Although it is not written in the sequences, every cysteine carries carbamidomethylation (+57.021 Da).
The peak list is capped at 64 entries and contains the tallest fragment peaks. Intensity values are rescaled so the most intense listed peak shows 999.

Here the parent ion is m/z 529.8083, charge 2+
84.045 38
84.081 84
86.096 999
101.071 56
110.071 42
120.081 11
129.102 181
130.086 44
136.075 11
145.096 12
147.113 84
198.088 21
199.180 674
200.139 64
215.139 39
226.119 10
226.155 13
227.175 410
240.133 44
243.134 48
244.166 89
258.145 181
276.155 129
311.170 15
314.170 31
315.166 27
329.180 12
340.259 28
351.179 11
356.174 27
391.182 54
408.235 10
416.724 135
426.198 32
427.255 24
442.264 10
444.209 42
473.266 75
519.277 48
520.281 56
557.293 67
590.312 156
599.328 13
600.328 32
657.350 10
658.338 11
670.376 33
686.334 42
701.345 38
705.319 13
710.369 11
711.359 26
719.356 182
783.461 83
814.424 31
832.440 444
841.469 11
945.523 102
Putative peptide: ILLEAKDEK (prob. 99%)
Elemental formula: C47H83N11O16
Theoretical neutral mass: 1057.6019 Da
Explained intensity: 87%
Bond coverage: 8 of 8
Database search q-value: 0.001
From protein: Phosphoglucosamine mutase (glmM, P25177)
Position in protein: 419-427
Protein's organism: Helicobacter pylori
Order not fixed by the main ion series: none
Labelled peaks:
84.045 38 E-H2O immonium
84.081 84 K-NH3 immonium
86.096 999 L/I immonium
101.071 56 ?
110.071 42 ?
120.081 11 ?
129.102 181 y1-H2O
130.086 44 y1-NH3
136.075 11 ?
145.096 12 ?
147.113 84 y1
198.088 21 ?
199.180 674 a2
200.139 64 AK internal
215.139 39 LE-CO internal
226.119 10 ?
226.155 13 ?
227.175 410 b2
240.133 44 ?
243.134 48 LE internal
244.166 89 ?
258.145 181 y2-H2O
276.155 129 y2
311.170 15 EAK-H2O internal
314.170 31 LEA internal
315.166 27 AKD internal
329.180 12 EAK internal
340.259 28 b3
351.179 11 y6-H2O++
356.174 27 ?
391.182 54 y3
408.235 10 ?
416.724 135 y7++
426.198 32 ?
427.255 24 LLEA internal
442.264 10 LEAK internal
444.209 42 EAKD internal
473.266 75 y8++
519.277 48 y4
520.281 56 ?
557.293 67 ?
590.312 156 y5
599.328 13 ?
600.328 32 ?
657.350 10 ?
658.338 11 ?
670.376 33 ?
686.334 42 ?
701.345 38 y6-H2O
705.319 13 ?
710.369 11 ?
711.359 26 ?
719.356 182 y6
783.461 83 b7
814.424 31 y7-H2O
832.440 444 y7
841.469 11 ?
945.523 102 y8

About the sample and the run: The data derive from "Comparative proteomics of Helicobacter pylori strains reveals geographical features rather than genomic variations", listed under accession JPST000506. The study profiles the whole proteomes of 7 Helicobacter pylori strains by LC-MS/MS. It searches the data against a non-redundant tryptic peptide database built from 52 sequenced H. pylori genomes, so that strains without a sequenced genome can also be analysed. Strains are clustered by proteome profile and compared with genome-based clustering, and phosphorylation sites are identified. Recorded for this sample: organism: Helicobacter pylori. Digest: trypsin.